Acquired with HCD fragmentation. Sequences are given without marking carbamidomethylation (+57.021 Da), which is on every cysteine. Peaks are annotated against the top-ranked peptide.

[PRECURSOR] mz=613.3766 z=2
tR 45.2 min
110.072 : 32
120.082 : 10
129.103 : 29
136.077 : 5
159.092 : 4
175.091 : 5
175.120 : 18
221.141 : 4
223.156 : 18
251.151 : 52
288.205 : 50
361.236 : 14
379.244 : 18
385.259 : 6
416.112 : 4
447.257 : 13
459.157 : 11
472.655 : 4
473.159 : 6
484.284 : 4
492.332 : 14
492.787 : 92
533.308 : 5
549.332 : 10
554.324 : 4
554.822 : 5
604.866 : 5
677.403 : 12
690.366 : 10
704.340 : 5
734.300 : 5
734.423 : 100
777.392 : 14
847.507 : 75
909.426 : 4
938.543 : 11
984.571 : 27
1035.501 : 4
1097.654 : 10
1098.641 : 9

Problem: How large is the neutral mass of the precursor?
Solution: Evaluating 2 × (m/z − 1.00728) gives 1224.739 Da.

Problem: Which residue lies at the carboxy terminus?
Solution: Residue: arginine (R).

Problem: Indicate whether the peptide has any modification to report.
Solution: None to report.

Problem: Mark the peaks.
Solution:
- imm H, 110.07
- imm F, 120.08
- y1, 175.12
- internal LH-CO, 223.16
- internal LH, 251.15
- y2, 288.21
- b3-H2O, 361.24
- b3, 379.24
- b4, 492.33
- y8++, 492.79
- y9++, 549.33
- p-NH3++, 604.87
- y5, 677.40
- y6, 734.42
- y7, 847.51
- b8, 938.54
- y8, 984.57
- y9, 1097.65

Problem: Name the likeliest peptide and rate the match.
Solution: KLHLGFIEIR (0.99)

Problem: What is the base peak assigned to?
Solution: mz=734.423; ion=y6; description=the last 6 residues (GFIEIR), charge 1+

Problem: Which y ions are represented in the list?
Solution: y1, y2, y5, y6, y7, y8 and y9.

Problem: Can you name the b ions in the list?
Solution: b3, b4 and b8.